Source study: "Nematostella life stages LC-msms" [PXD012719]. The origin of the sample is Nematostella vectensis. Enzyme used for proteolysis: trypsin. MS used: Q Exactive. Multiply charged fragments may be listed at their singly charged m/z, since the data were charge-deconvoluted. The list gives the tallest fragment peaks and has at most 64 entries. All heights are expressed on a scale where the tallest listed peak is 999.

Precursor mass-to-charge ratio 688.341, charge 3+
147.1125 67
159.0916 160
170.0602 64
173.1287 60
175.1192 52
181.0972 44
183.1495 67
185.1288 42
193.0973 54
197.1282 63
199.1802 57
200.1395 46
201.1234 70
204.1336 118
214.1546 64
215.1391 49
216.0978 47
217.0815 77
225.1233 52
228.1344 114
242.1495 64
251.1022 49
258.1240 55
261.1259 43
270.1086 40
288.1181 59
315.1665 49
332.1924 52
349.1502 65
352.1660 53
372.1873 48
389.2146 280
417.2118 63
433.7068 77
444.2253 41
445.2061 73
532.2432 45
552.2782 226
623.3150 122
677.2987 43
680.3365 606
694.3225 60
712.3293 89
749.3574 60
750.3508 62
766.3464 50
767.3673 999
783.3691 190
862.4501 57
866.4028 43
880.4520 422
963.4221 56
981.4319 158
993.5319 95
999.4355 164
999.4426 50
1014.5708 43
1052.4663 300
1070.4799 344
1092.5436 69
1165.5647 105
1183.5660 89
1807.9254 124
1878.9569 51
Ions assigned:
mz,ion
147.1125,y(1)
204.1336,y(2)
332.1924,y(3)
389.2146,y(4)
552.2782,y(5)
623.3150,y(6)
680.3365,y(7)
767.3673,y(8)
880.4520,y(9)
993.5319,y(10)
242.1495,b(2)
712.3293,b(6)
783.3691,b(7)
999.4426,b(9)
1070.4799,b(10)
1183.5660,b(11)
315.1665,y(3)-NH3
372.1873,y(4)-NH3
749.3574,y(8)-H2O
862.4501,y(9)-H2O
225.1233,b(2)-NH3
444.2253,b(4)-H2O
445.2061,b(4)-NH3
532.2432,b(5)-NH3
694.3225,b(6)-H2O
766.3464,b(7)-NH3
866.4028,b(8)-H2O
981.4319,b(9)-H2O
1052.4663,b(10)-H2O
214.1546,a(2)
173.1287,int LS-CO
185.1288,int AL
201.1234,int LS
216.0978,int SGA
217.0815,int TD
251.1022,int YS
270.1086,int ATD-H2O
288.1181,int ATD
349.1502,int YGQ
Proposed sequence: QLGYSYATDALLSGAYGQGK
Probability correct: 99%
Alternatives: nothing close
PTMs: none | Chemical formula: C92H139N23O31 | Monoisotopic mass: 2062.0007 Da | Explained intensity: 75% | Bonds covered: 14 of 19 | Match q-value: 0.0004 | Neutral mass: 2062.001 Da